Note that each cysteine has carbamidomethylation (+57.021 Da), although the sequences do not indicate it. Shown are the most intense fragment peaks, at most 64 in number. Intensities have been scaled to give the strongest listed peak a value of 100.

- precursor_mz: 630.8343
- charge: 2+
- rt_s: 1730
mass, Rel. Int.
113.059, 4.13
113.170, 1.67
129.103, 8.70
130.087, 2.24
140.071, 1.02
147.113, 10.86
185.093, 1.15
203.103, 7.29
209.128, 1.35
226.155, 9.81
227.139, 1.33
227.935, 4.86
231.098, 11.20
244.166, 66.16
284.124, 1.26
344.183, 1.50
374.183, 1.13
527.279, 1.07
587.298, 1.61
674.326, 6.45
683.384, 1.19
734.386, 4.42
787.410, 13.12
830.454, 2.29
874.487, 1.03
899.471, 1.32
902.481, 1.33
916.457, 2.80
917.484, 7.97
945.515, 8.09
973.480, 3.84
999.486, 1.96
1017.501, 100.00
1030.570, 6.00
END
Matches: {"TEISFRPADPK": "very strong"}
Modified residues: none; Elemental formula: C56H89N15O18; Mass error: +2.4 ppm; Cleavages seen: 8 of 10; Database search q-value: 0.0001; Neutral mass: 1259.654 Da; Order not shown by the fragments: T1-E2, P7-A8
Annotation: 147.113 y1 +K, 244.166 y2 +P, 527.279 y5 +PAD, 683.384 y6 +R, 830.454 y7 +F, 917.484 y8 +S, 1030.570 y9 +I, 231.098 b2 +TE, 344.183 b3 +I, 734.386 b6 +SFR, 902.481 b8 +PA, 1017.501 b9 +D, 129.103 y1-H2O, 130.087 y1-NH3, 226.155 y2-H2O, 227.139 y2-NH3, 899.471 y8-H2O, 999.486 b9-H2O, 203.103 a2, 284.124 internal-PAD

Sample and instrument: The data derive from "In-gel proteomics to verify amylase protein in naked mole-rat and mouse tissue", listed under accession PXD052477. Organisms in this study: Mus musculus and Heterocephalus glaber. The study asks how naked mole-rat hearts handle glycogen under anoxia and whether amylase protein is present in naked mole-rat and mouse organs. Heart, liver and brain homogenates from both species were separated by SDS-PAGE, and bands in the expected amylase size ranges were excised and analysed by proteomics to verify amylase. Experimental condition: extract: in-gel tryptic digest. Digestion protease: trypsin. Mass spectrometer: Orbitrap Exploris 480. Fragmentation method: HCD.